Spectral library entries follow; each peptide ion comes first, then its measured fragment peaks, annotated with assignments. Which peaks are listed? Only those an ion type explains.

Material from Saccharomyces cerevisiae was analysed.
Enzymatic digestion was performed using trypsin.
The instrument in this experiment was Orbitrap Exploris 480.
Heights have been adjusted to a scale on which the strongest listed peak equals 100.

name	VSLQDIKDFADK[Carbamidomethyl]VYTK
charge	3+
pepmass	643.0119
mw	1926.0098
# m/z, intensidad, asignación
101.071, 30, imm. Q
120.081, 100, imm. F
129.102, 91, y1-H2O
130.086, 28, y1-NH3
136.076, 30, imm. Y
147.113, 52, y1
159.112, 64, a2
173.129, 48, internal-SL-CO
187.109, 57, b2
201.124, 33, internal-SL
242.150, 18, internal-LQ
244.093, 35, internal-QD
248.161, 18, y2
282.182, 24, b3-H2O
411.220, 31, y3
510.288, 21, y4
637.342, 17, prec-NH3+++
692.886, 24, y11++
693.382, 26, y11++ isotope
695.403, 27, y5
750.381, 18, y12++
805.424, 28, y13-H2O++
805.908, 56, y13-NH3++
810.429, 27, y6
814.430, 38, y13++
870.962, 33, y14++
881.481, 20, y7
882.463, 22, b8-NH3
914.479, 55, y15++
914.981, 72, y15++ isotope
1029.533, 19, b9-NH3
1143.569, 63, y9
1271.669, 27, y10
Estimated confidence: strong

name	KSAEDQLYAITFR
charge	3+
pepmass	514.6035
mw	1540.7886
# m/z, intensidad, asignación
101.071, 9, imm. Q
102.055, 5, imm. E
120.081, 9, imm. F
131.082, 19, internal-SA-CO
136.076, 100, imm. Y
157.134, 8, internal-AI-CO
158.092, 4, y1-NH3
159.076, 7, internal-SA
175.118, 12, y1
185.127, 5, internal-AI
207.114, 6, internal-YA-CO
235.106, 5, internal-YA
244.094, 7, internal-DQ
305.160, 5, y2-NH3
322.189, 7, y2
355.125, 7, internal-EDQ-H2O
373.135, 5, internal-EDQ
406.207, 5, y3-NH3
423.236, 35, y3
531.240, 8, b5
536.319, 39, y4
607.358, 79, y5
641.289, 8, b6-H2O
642.272, 8, b6-NH3
659.297, 36, b6
744.386, 6, a7
755.359, 4, b7-NH3
770.420, 52, y6
772.383, 35, b7
883.498, 5, y7
935.454, 6, b8
Estimated confidence: very strong

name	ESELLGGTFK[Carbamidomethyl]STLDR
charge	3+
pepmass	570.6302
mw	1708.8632
# m/z, intensidad, asignación
102.055, 63, a1
120.081, 54, imm. F
175.120, 32, y1
189.087, 24, a2
199.071, 35, b2-H2O
216.098, 19, internal-GGT
217.082, 23, b2
228.135, 21, internal-LGG
328.114, 48, b3-H2O
346.124, 23, b3
388.717, 19, y6++
441.193, 14, b4-H2O
462.251, 27, y7++
504.279, 20, y4
541.281, 36, y9++
560.790, 41, y10-H2O++
591.312, 100, y5
626.336, 90, y11++
682.883, 19, y12++
776.427, 48, y6
787.389, 24, b8
923.494, 31, y7
1138.584, 48, y10
Estimated confidence: strong

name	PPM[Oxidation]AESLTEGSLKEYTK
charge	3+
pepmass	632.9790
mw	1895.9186
# m/z, intensidad, asignación
102.055, 65, imm. E
129.102, 100, y1-H2O
130.086, 39, y1-NH3
136.076, 19, imm. Y
147.113, 61, y1
231.098, 14, internal-TE
245.096, 13, internal-PM[Oxidation]
248.161, 32, y2
411.225, 29, y3
413.193, 23, b4
434.742, 18, y7++
454.248, 15, y8-H2O++
463.251, 38, y8++
478.228, 14, b5-CH4SO
518.769, 12, y9-H2O++
522.253, 23, y4-H2O
527.775, 19, y9++
540.269, 32, y4
542.229, 34, b5
565.266, 17, b6-CH4SO
578.300, 20, y10++
600.627, 40, y16+++
600.963, 51, y16+++ isotope
611.252, 18, b6-H2O
611.647, 50, prec-CH4SO+++
611.979, 71, prec-CH4SO+++ isotope
626.979, 18, prec-H2O+++
627.314, 36, prec-NH3+++
629.258, 87, b6
650.355, 13, y5-H2O
668.361, 53, y5
678.347, 34, y12++
714.348, 16, a7
724.330, 30, b7-H2O
742.342, 70, b7
779.399, 25, b8-CH4SO
781.446, 22, y6
825.382, 54, b15++
843.402, 23, b8
868.466, 48, y7
900.438, 20, y16++
925.502, 100, y8
1036.529, 20, y9-H2O
1054.538, 52, y9
1098.477, 14, b11-H2O
1155.582, 35, y10
Estimated confidence: very strong

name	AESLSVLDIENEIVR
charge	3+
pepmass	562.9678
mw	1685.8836
# m/z, intensidad, asignación
102.055, 40, imm. E
159.113, 12, internal-SV-CO
173.092, 45, a2
173.129, 15, internal-SL-CO
175.119, 39, y1
183.113, 4, internal-SL-H2O
187.107, 11, internal-SV
201.087, 36, b2
201.123, 30, internal-SL
215.139, 4, internal-IE-CO
226.082, 7, internal-EN-H2O
229.118, 18, internal-LD
243.135, 6, internal-IE
244.092, 11, internal-EN
257.161, 6, y2-NH3
270.108, 19, b3-H2O
270.145, 15, internal-SLS-H2O
274.187, 36, y2
288.119, 18, b3
288.156, 8, internal-SLS
328.188, 6, internal-VLD
357.179, 5, internal-IEN
383.191, 9, b4-H2O
387.272, 32, y3
401.203, 5, b4
415.220, 8, internal-SVLD
470.226, 6, b5-H2O
488.234, 8, b5
498.305, 5, y4-H2O
516.315, 24, y4
559.307, 4, a6
569.292, 14, b6-H2O
587.305, 8, b6
613.332, 15, y5-NH3
630.357, 95, y5
700.386, 4, b7
741.386, 14, y6-H2O
742.374, 18, y6-NH3
759.399, 100, y6
797.405, 6, b8-H2O
815.410, 5, b8
855.453, 4, y7-NH3
872.484, 35, y7
969.505, 5, y8-H2O
970.490, 11, y8-NH3
987.511, 61, y8
1083.575, 4, y9-NH3
1100.592, 28, y9
1286.696, 8, y11
Estimated confidence: very strong